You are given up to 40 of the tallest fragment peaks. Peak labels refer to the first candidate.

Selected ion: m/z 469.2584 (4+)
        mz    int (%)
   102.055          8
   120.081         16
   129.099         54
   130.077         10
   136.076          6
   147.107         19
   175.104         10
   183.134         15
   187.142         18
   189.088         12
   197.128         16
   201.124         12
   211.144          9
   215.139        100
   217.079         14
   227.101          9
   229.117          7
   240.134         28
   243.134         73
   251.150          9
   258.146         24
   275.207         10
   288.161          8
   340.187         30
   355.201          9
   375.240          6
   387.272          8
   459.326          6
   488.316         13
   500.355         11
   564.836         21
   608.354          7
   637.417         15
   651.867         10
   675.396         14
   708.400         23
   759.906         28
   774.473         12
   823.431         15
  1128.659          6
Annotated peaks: {"a2": 215.139, "b2": 243.134, "y14^2+": 759.906, "y10^2+": 564.836, "y6": 675.396, "y7": 774.473, "y2": 275.207, "y12^2+": 651.867, "internal-PEK": 355.201, "immonium E": 102.055, "y11^2+": 608.354, "y10": 1128.659, "y4": 459.326}
First choice: LEITDSSPEKVSEALKK
Certainty: 0.99
Other contenders: none
Molecular formula: C81H140N20O30
Precursor mass error: +0.0 ppm
Matched intensity: 42%
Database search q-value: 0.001
Observed mass: 1873.004 Da
Residues the ladder does not order: L1-E2, T4-D5, P8-K10, S12-E13, A14-L15

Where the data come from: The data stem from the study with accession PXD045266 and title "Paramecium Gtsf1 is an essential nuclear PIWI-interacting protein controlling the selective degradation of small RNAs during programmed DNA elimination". Origin (species): Paramecium triaurelia. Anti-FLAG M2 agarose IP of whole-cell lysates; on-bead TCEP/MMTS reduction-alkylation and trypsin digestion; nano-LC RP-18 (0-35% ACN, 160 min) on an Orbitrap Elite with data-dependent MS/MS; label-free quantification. Peptides were generated by digestion with trypsin. The mass spectrometer was LTQ Orbitrap Elite.